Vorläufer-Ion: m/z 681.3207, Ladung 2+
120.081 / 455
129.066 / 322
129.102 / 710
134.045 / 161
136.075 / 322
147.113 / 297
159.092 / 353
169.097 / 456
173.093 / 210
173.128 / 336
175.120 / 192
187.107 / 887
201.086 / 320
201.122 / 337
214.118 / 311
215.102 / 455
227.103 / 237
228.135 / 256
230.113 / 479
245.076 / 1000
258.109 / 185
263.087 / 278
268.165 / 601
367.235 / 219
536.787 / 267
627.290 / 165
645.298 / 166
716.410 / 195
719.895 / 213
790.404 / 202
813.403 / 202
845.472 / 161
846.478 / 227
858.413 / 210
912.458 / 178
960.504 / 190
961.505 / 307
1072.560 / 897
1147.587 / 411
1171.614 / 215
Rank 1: SIGC[Carbamidomethyl]NIVNIGAED
Conf.: fairly high, 90%
Precursor error: -1.8 ppm
Explained intensity: 22%
Backbone bonds with an ion: 5 of 12
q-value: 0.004
Protein match: Plastin-3 (PLS3, A0A2B4SPX6)
Protein positions: 1008-1020
Peptide ends: one end was not made by the enzyme
Order not shown by the fragments: S1-I2, G3-I6, V7-N8, I9-A11
Peak assignments:
- 134.045: y1
- 173.128: a2
- 201.122: b2
- 245.076: y2-H2O
- 258.109: internal-GAE
- 263.087: y2
- 627.290: b6-H2O
- 645.298: b6
- 813.403: y8-NH3
- 858.413: b8

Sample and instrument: Enzyme used for proteolysis: trypsin. Fragmentation = HCD.